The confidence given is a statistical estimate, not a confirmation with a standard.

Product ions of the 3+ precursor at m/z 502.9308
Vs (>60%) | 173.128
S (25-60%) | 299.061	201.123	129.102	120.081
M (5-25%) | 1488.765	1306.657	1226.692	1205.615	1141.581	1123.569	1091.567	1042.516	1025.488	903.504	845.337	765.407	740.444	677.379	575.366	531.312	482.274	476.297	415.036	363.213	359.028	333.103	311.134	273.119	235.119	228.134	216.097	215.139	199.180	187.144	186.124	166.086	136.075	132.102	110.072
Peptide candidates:
#1 SLTNGMYPHKLVF: 99%
Monoisotopic mass: 1505.7701 Da; Matched intensity: 62%; Protein: Large ribosomal subunit protein eL6 (Rpl6, P47911); Location: 284-296; Protein's organism: Mus musculus; Residues whose order the peaks leave open: S1-L2, G5-M6, P8-V12
Fragment matches: [(166.086, "y1"), (740.444, "y6"), (903.504, "y7"), (1091.567, "y9"), (1205.615, "y10"), (1306.657, "y11"), (201.123, "b2"), (173.128, "a2"), (187.144, "internal LT-CO"), (215.139, "internal LT"), (216.097, "internal TN"), (235.119, "internal PH"), (273.119, "internal TNG"), (363.213, "internal PHK"), (476.297, "internal PHKL"), (575.366, "internal PHKLV"), (110.072, "H immonium"), (120.081, "F immonium"), (136.075, "Y immonium")]

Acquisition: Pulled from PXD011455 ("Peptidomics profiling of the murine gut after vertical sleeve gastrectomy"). Sample origin: Mus musculus. Experimental condition: extract: 80% acetonitrile supernatant, HLB solid phase extraction, reduced and alkylated peptides. No protease digestion was performed before the peptides were measured. Spectrometer: Q Exactive.